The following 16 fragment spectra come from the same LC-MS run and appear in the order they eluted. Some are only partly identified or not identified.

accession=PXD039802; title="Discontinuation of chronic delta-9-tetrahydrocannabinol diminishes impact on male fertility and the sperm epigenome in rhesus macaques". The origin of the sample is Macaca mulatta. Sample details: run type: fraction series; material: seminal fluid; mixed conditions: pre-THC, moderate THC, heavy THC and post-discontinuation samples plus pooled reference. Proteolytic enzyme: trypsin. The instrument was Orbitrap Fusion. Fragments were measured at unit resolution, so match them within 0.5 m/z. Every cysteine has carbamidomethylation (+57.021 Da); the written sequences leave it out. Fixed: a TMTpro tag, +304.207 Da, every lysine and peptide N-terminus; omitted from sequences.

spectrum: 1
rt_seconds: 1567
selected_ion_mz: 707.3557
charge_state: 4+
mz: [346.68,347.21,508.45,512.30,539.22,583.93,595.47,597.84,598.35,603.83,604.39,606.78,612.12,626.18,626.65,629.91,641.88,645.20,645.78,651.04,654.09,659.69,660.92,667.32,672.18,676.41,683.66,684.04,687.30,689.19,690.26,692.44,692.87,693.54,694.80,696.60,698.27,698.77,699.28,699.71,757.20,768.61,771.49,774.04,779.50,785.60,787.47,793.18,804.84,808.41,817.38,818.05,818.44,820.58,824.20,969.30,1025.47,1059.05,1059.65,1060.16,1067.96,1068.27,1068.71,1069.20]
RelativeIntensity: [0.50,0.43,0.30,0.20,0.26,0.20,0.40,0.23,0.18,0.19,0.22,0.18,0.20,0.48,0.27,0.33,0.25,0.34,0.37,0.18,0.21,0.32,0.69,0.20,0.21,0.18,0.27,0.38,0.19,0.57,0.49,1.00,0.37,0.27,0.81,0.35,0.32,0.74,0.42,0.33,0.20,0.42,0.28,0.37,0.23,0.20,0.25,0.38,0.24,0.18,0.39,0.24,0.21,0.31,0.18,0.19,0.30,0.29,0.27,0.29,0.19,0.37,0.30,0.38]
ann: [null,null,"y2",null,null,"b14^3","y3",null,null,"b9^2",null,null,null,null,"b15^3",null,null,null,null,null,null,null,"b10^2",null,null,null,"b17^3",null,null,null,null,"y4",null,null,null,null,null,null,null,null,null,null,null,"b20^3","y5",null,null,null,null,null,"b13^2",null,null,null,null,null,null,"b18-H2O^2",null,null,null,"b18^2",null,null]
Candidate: GGQVHHGTQNPSQ[Deamidated]DQGNSPSGK (0.35); alternatively GGQVHHGTQNPSQDQGN[Deamidated]SPSGK (0.30); alternatively GGQVHHGTQNPSQDQ[Deamidated]GNSPSGK (0.15); alternatively GGQVHHGTQN[Deamidated]PSQDQGNSPSGK (0.05)
Too few site-determining ions to place the modification firmly.

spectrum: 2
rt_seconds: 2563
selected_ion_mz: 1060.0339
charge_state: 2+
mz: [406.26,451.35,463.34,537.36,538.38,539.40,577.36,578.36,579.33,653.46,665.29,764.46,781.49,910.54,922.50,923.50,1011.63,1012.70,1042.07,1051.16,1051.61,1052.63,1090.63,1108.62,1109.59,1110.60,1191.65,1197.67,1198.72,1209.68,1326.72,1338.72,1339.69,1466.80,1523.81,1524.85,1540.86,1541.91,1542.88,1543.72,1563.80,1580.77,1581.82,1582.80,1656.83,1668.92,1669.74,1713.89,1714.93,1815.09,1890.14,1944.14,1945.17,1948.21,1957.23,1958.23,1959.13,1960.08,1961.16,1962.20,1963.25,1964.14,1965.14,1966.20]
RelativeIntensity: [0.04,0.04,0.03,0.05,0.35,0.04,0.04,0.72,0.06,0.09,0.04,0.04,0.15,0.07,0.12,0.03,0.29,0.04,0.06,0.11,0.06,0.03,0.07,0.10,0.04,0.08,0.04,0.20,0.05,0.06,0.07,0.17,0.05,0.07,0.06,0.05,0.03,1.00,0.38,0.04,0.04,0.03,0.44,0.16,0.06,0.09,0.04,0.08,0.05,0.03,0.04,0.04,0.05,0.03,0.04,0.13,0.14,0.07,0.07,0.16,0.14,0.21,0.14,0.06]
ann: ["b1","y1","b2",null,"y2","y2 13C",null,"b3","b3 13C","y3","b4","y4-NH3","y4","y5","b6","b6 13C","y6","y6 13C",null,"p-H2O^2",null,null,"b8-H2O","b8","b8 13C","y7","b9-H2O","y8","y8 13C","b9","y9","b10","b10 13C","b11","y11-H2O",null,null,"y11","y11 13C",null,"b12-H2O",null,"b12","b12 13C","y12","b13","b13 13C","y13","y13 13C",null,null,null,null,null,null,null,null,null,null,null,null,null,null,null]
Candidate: TGN[Deamidated]SQESVTEQDSK (0.95)

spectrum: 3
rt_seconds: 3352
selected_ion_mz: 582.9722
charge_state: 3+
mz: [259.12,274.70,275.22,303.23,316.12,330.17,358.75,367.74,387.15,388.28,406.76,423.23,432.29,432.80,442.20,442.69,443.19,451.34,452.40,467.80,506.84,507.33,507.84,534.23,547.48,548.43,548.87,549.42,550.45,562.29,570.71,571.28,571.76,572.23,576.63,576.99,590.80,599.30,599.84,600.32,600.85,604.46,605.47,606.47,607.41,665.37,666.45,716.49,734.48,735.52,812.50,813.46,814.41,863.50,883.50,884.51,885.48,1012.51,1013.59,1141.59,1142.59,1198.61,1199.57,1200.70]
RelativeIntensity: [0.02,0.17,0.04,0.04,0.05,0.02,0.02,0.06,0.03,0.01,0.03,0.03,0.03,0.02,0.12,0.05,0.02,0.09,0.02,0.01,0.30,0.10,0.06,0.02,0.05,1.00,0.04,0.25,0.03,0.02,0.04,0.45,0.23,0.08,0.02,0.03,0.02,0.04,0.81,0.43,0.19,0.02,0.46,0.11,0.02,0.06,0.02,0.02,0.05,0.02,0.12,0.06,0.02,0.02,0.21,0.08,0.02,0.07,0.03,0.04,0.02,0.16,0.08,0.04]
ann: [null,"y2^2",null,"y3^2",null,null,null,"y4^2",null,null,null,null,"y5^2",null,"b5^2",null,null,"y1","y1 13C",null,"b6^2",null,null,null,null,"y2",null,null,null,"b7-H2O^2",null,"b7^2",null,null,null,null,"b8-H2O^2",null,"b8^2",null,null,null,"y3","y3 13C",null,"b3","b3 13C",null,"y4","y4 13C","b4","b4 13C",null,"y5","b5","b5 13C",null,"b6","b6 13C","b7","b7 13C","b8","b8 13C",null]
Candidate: EACFAEEGPK picked at isotope +1 (0.99)

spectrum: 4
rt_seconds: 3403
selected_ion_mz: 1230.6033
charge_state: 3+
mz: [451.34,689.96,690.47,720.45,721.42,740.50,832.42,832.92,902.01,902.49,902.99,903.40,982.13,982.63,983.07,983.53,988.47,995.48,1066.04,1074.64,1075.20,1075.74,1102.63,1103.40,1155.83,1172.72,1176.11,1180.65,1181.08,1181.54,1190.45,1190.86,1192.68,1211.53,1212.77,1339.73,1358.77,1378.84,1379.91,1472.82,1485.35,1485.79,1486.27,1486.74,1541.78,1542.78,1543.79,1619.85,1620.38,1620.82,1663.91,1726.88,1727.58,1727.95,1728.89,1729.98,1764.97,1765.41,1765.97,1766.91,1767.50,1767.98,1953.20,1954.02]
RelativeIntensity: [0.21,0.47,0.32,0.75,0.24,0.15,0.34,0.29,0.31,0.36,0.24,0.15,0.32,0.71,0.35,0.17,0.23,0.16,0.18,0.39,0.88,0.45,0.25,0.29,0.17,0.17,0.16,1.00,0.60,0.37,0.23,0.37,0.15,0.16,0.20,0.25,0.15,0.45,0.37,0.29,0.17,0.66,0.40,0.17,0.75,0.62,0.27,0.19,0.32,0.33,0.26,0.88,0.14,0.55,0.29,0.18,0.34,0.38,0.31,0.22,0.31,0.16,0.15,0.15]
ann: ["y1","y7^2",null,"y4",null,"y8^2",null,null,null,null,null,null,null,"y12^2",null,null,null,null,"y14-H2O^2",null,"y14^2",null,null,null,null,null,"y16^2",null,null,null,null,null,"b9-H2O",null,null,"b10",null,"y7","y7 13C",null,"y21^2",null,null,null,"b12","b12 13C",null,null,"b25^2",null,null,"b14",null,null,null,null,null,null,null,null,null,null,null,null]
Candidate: GGSQSWSSEESDGQPEEQ[Deamidated]TPEKPGDK (0.55); alternatively GGSQSWSSEESDGQ[Deamidated]PEEQTPEKPGDK (0.15); alternatively GGSQSWSSEESDGQPEEQTPEKPGDK picked at isotope +1 (0.15)

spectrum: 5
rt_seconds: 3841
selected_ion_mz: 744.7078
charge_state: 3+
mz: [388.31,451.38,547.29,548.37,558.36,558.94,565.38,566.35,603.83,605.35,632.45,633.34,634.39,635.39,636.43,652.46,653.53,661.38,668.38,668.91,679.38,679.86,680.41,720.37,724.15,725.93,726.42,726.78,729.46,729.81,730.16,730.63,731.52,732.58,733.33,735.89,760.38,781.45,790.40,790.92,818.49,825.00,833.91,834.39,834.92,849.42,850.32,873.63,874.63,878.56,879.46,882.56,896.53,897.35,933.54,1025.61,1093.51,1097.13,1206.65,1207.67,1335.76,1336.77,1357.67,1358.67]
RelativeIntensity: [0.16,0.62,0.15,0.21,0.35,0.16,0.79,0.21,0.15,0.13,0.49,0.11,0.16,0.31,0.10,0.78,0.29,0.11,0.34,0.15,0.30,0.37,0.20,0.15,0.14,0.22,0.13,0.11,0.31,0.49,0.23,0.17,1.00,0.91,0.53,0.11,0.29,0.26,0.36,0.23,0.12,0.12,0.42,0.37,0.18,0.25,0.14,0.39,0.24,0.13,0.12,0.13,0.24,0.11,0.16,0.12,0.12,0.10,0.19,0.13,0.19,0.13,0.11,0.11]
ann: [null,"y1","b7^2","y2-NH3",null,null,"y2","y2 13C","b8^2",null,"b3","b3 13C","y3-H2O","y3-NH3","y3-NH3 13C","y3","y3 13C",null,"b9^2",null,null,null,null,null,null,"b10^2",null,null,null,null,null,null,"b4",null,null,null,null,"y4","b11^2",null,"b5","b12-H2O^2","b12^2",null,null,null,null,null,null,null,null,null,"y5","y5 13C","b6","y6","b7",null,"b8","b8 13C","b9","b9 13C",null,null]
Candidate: NNVVSDCLEDESNK picked at isotope +1 (0.99)

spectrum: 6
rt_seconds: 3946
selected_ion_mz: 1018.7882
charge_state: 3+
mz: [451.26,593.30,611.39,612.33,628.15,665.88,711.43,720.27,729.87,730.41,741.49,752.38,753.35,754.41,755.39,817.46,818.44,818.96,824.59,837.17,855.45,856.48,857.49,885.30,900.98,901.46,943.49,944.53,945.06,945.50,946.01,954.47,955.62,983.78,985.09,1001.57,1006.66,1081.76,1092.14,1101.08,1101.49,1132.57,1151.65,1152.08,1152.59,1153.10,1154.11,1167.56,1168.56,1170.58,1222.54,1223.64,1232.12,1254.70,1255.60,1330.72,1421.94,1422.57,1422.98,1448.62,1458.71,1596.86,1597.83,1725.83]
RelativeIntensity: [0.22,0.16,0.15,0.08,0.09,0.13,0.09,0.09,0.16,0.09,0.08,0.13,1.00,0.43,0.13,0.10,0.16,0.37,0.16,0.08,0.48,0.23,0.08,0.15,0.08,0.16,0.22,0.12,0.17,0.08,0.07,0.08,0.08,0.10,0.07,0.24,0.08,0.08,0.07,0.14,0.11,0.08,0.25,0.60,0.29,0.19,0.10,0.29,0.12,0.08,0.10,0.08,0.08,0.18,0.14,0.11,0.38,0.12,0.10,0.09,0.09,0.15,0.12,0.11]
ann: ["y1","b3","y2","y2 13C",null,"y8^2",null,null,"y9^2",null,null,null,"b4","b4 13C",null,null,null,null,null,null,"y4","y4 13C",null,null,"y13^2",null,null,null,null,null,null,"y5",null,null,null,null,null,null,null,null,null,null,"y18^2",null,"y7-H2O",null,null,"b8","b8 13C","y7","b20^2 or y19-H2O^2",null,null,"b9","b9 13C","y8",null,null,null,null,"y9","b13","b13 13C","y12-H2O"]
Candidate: CGACPPGYSGN[Deamidated]GIQCTDVDECK (0.85)

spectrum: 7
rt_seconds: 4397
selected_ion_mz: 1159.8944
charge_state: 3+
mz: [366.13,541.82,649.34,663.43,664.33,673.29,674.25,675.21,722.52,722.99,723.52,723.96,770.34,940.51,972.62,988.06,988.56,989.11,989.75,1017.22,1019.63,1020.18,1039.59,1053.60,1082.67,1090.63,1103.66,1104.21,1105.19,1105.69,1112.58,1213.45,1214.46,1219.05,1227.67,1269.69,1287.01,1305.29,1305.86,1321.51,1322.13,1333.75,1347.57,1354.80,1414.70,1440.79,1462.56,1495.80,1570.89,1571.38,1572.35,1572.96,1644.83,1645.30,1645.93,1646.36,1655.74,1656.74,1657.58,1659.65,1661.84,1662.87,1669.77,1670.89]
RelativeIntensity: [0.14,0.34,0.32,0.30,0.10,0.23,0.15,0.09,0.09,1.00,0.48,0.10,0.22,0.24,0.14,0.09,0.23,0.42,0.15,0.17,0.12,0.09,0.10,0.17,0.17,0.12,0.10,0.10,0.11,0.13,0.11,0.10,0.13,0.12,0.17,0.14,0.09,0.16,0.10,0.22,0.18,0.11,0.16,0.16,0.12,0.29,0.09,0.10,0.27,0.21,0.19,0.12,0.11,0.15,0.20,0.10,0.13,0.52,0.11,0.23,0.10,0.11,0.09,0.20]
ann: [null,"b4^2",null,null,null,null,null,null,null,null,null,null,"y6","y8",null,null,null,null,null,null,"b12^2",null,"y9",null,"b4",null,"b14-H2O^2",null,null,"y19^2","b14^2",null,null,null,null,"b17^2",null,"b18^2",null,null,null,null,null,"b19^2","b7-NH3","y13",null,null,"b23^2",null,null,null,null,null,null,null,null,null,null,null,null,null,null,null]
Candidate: TEKN[Deamidated]GEYSINYEGENTVAVSETDYR (0.85)

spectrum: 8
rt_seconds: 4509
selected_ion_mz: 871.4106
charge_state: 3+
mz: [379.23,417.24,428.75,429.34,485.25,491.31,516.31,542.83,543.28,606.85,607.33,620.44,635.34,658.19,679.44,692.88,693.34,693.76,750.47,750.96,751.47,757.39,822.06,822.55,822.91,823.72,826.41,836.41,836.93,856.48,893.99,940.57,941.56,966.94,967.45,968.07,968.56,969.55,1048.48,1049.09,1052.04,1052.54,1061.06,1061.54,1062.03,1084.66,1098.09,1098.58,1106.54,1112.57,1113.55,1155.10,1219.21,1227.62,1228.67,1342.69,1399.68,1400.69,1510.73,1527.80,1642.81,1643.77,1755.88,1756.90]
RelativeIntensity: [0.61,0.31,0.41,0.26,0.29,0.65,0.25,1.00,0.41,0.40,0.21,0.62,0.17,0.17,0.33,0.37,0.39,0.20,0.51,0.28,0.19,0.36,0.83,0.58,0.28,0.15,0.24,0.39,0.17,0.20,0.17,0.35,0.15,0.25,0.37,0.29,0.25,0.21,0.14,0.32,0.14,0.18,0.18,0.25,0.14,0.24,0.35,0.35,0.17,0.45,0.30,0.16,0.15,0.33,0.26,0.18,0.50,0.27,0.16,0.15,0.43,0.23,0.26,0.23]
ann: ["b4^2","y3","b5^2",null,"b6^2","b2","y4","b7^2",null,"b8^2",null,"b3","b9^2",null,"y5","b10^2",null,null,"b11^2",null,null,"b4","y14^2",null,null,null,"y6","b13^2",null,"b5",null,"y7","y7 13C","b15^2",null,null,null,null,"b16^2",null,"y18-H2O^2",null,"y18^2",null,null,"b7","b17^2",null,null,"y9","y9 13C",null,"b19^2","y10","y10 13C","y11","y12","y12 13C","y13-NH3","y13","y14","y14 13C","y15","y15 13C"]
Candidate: ADEHVIDQGDDGDNFYVIER picked at isotope +1 (0.90)

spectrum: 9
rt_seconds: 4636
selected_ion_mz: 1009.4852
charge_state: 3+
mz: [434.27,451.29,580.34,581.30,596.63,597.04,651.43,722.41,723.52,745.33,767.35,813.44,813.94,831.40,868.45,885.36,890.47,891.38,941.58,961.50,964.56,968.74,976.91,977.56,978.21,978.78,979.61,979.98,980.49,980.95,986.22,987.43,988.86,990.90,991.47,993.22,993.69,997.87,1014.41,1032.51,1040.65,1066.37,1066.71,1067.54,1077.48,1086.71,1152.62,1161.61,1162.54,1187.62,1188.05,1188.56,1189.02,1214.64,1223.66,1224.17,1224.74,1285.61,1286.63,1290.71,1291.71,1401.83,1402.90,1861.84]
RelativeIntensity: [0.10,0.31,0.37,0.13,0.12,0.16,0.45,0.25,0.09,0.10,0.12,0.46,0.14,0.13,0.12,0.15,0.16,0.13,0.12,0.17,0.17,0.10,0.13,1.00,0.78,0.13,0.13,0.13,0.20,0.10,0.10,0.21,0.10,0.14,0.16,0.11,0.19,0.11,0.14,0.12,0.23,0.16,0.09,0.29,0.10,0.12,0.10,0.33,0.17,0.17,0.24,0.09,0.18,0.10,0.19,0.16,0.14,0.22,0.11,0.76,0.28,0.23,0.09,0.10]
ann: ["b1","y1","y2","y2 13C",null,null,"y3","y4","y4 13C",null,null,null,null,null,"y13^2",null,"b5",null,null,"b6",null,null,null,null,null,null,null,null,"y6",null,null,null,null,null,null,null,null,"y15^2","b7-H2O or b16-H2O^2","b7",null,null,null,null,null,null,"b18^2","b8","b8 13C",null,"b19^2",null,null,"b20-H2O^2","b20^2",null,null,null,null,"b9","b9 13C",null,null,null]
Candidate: EPTEEAAEEPVEEATEEEAAEK picked at isotope +1 (0.99)

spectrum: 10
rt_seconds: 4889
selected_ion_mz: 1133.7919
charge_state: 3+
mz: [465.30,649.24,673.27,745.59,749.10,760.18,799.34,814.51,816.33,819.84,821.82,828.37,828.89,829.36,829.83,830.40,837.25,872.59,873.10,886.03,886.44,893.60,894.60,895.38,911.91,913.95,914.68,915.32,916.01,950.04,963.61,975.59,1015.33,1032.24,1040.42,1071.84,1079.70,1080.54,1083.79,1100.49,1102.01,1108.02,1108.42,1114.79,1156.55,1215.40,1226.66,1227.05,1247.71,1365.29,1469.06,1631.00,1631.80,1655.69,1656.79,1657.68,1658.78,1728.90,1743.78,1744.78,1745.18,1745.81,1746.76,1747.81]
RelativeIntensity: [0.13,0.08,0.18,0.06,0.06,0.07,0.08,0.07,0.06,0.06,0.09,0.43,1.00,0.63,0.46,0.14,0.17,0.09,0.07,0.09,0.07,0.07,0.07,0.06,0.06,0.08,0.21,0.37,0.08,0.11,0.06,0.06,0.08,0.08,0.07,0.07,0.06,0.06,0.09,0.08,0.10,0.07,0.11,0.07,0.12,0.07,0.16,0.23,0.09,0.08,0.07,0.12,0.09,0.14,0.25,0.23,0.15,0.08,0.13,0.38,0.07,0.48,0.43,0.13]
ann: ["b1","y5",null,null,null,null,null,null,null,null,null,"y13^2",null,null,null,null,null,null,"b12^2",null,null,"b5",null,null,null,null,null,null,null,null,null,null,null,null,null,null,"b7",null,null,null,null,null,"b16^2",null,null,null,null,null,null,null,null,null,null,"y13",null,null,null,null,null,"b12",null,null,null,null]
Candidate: CPPAYGQ[Deamidated]CM[Oxidation]MLNPPNYCEMDGQCER (0.35); alternatively CPPAYGQCM[Oxidation]MLN[Deamidated]PPNYCEMDGQCER (0.25); alternatively CPPAYGQCM[Oxidation]MLNPPN[Deamidated]YCEMDGQCER (0.10); alternatively CPPAYGQCMM[Oxidation]LNPPN[Deamidated]YCEMDGQCER (0.05)
Too few site-determining ions to place the modification firmly.

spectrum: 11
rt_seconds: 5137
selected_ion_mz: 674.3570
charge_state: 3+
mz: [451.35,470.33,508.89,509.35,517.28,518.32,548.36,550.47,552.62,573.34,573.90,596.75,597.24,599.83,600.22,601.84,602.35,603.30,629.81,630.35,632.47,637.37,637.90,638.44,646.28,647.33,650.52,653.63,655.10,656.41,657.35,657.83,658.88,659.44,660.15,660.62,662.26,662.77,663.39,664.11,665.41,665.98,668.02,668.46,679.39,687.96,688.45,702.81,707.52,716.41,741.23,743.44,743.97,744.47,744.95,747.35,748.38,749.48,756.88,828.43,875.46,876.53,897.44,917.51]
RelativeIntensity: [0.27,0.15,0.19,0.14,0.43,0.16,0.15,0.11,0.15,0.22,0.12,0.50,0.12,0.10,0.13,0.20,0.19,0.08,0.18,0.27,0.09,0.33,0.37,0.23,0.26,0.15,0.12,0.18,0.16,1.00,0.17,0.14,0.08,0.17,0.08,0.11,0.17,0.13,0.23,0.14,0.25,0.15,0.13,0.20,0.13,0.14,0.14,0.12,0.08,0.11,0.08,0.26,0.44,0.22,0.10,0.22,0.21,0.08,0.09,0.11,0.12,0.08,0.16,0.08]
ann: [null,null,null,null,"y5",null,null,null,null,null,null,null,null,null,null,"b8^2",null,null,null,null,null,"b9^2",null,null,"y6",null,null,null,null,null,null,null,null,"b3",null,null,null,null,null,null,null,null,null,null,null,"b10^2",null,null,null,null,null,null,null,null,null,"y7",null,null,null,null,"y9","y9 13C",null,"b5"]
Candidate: QLLEEVEGATEPTGSR picked at isotope +1 (0.80)

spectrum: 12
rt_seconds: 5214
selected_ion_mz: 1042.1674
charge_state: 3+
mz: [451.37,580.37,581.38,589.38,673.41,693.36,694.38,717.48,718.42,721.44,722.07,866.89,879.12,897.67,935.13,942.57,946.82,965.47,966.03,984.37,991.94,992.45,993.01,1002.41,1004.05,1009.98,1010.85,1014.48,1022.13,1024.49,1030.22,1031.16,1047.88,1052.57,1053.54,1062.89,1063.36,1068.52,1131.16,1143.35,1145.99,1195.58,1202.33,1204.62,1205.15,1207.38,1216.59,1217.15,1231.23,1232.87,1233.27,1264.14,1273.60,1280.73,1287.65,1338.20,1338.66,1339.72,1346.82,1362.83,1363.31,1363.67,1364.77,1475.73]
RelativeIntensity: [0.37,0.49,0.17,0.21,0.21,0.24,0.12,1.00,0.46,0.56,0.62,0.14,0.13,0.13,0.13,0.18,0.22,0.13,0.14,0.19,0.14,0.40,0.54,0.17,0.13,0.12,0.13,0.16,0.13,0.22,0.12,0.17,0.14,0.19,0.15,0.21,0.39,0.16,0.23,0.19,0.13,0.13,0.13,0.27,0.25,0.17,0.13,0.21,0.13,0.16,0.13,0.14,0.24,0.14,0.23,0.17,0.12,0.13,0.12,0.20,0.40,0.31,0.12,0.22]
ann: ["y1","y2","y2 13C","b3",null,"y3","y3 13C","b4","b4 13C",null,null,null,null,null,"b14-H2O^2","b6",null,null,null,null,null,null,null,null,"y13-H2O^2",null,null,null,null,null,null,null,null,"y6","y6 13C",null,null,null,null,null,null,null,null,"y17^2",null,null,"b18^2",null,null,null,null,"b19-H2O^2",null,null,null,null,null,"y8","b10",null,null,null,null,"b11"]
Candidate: GQVQPQASN[Deamidated]MEYM[Oxidation]TWDDELEK (0.30); alternatively GQVQPQASNMEYM[Oxidation]TWDDELEK picked at isotope +1 (0.25); alternatively GQVQPQ[Deamidated]ASNMEYM[Oxidation]TWDDELEK (0.15); alternatively GQVQ[Deamidated]PQASNMEYM[Oxidation]TWDDELEK (0.10)

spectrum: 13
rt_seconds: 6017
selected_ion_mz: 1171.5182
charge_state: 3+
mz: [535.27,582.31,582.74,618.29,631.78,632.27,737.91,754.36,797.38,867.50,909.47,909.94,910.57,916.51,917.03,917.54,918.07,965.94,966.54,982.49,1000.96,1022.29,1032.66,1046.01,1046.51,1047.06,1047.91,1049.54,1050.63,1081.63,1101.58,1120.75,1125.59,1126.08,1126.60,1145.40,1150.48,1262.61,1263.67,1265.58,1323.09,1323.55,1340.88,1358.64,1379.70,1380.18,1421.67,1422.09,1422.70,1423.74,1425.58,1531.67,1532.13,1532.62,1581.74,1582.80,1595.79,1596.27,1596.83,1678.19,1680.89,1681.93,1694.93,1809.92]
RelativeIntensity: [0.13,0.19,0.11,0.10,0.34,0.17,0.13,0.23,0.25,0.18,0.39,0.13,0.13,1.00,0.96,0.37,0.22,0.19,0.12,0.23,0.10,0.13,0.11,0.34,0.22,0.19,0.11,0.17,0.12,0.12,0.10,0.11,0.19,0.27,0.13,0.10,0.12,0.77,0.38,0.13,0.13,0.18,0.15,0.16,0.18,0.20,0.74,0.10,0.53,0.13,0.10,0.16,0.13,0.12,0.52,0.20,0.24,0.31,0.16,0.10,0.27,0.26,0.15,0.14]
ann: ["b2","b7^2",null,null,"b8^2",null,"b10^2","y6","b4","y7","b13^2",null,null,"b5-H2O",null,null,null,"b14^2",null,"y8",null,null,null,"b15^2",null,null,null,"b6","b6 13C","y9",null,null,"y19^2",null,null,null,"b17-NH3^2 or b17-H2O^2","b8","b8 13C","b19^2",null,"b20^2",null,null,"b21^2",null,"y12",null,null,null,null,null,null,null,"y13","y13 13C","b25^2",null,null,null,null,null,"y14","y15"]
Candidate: DDFDHDNVPDIDDICPENVDISETDFR picked at isotope +1 (0.90)

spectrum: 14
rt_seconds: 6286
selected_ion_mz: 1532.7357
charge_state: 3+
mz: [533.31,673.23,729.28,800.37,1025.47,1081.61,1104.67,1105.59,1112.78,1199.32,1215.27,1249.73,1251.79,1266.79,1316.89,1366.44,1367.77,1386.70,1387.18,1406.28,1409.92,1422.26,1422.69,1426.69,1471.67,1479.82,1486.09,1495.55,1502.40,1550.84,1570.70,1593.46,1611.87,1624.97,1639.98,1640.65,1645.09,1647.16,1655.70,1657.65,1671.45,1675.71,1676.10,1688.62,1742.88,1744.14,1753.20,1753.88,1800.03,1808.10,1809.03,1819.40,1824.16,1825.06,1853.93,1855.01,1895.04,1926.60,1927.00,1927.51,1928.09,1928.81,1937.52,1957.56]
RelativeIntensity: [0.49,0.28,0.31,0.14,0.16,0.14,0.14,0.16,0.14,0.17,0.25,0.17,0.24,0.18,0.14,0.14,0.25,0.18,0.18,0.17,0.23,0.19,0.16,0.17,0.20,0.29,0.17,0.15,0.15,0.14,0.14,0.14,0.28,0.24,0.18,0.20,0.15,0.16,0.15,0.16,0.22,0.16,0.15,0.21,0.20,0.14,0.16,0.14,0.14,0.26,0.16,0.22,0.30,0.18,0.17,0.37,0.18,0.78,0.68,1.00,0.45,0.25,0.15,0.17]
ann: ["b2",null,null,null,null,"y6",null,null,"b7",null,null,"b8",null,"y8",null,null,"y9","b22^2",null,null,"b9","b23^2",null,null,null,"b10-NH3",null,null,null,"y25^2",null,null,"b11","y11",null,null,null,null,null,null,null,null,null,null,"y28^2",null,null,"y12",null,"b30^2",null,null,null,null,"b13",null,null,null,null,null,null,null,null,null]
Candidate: LDPQLQLHCSDEISSLCAEEAAAQ[Deamidated]EQTGQVEECLK (0.40); alternatively LDPQLQLHCSDEISSLCAEEAAAQEQTGQVEECLK picked at isotope +1 (0.30); alternatively LDPQLQLHCSDEISSLCAEEAAAQEQ[Deamidated]TGQVEECLK (0.10)

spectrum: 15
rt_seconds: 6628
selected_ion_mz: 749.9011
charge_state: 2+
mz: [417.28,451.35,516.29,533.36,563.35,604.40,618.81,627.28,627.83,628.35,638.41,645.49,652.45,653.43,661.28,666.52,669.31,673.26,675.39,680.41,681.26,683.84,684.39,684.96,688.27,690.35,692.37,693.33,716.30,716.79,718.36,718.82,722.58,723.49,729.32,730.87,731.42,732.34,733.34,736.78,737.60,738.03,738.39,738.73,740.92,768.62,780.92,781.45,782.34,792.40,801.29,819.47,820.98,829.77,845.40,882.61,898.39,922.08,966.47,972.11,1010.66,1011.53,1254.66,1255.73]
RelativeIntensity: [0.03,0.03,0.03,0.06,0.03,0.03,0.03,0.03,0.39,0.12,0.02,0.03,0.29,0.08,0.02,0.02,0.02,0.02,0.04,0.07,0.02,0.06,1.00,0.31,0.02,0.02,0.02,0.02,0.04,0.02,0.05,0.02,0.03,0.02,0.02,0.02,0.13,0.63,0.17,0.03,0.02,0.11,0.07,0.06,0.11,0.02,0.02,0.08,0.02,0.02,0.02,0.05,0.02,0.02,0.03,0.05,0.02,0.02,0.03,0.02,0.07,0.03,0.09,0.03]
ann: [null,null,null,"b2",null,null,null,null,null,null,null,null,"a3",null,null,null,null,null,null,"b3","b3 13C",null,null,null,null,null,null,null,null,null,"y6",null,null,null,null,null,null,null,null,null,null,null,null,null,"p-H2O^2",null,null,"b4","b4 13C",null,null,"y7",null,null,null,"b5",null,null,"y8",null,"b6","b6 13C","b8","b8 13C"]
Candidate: DIFTTQDELL (0.90)

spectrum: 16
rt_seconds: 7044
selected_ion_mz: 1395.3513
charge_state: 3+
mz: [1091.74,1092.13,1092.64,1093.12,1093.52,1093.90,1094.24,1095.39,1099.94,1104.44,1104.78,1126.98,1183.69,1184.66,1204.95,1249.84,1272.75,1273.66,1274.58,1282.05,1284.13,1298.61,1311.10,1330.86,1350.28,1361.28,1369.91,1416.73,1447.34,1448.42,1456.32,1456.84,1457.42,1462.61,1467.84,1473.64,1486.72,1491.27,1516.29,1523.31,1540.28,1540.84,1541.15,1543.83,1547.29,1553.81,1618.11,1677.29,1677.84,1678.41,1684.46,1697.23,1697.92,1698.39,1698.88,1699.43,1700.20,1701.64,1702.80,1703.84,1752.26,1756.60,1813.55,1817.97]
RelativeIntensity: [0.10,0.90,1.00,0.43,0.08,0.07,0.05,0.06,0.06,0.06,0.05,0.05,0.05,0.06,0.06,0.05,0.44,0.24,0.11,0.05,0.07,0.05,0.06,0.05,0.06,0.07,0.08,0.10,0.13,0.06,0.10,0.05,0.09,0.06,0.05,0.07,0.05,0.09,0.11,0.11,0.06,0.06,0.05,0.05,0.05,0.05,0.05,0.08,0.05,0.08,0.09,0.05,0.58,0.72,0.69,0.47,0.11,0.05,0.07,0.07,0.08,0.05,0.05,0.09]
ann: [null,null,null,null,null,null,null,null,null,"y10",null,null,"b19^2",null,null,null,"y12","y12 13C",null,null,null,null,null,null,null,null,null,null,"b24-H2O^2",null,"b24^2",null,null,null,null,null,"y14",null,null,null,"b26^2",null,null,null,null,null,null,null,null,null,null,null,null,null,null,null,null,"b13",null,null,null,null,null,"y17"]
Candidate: LHDNENAWSGDSAPVELILSDETLPAPEFTAEPASR picked at isotope +1 (0.35)